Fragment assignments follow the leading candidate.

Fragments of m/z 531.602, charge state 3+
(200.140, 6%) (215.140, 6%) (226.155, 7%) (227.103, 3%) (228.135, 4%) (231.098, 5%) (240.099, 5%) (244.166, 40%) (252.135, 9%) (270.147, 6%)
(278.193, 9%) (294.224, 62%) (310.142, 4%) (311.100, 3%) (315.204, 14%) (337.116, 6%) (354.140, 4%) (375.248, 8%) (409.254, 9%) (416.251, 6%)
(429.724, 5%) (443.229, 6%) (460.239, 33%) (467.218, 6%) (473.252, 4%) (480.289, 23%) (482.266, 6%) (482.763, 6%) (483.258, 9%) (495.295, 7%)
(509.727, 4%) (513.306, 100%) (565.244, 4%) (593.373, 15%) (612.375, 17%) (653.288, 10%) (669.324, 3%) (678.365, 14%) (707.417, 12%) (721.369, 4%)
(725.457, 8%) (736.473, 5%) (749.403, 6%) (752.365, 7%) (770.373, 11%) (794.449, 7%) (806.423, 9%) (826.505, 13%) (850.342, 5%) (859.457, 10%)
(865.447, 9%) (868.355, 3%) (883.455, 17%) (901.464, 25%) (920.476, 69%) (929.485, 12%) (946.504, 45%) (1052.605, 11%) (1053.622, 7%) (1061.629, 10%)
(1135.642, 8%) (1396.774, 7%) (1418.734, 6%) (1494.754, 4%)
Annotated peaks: 513.31 = y5; 244.17 = y2; 612.38 = y6; 883.46 = b9-H3PO4; 315.20 = y3; 826.51 = y8; 1052.61 = y10; 770.37 = b8-H3PO4; 252.14 = internal PTA-H2O; 725.46 = y7; 1135.64 = y11-H3PO4; 226.16 = y2-H2O; 495.30 = y5-H2O; 270.15 = internal PTA; 443.23 = b5-H3PO4; 1418.73 = y13; 416.25 = y4; 850.34 = b8-H2O; 669.32 = b7-H3PO4; 868.36 = b8
Proposed peptide: SSGKT(ph)PETLVPTAPK, probability 0.70; else SS(ph)GKTPETLVPTAPK, probability 0.15; else S(ph)SGKTPETLVPTAPK, probability 0.10
Taxon: Homo sapiens | Precursor neutral mass: 1591.784 Da

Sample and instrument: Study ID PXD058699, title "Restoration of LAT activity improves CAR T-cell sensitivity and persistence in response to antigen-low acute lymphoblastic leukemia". organism=Homo sapiens. Digestion of the proteins employed trypsin. The data come from Q Exactive HF-X. Fragment m/z values are singly charged equivalents where a charge could be assigned, and as recorded otherwise.